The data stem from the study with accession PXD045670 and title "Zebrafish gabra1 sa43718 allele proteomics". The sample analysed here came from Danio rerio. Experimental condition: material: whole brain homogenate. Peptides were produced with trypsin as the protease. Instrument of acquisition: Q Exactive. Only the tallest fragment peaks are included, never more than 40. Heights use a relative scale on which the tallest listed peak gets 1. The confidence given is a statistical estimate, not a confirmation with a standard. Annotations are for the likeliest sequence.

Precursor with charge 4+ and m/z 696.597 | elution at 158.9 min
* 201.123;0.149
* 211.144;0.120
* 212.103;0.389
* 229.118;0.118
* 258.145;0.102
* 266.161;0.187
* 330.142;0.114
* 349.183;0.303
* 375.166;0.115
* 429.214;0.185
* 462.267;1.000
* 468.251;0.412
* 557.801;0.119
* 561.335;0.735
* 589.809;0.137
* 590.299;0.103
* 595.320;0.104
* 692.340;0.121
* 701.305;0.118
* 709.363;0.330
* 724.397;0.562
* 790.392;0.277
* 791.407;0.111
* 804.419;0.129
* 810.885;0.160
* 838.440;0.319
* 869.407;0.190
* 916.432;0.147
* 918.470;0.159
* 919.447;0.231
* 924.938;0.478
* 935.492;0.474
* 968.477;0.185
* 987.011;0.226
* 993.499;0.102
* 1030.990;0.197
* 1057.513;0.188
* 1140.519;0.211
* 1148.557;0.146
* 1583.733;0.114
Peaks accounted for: 349.183 y3; 462.267 y4; 561.335 y5; 724.397 y6; 838.440 y7; 935.492 y8; 468.251 y8 2+; 692.340 y19 3+; 266.161 b2; 595.320 b5; 709.363 b6; 810.885 b15 2+; 924.938 b17 2+; 918.470 y8-NH3; 916.432 b17-NH3 2+; 201.123 internal LS; 212.103 internal NP; 229.118 internal DL; 375.166 internal PNY
Peptide candidates:
#1 HKTDLNPDNLKGGDDLDPNYVLSSR - good
Elemental formula: C118H187N35O43; Cleavages seen: 10 of 24; Species: Danio rerio; Observed mass: 2782.359 Da; Order not shown by the fragments: H1-K2, T3-L5, P7-D15, L16-D17, S23-R25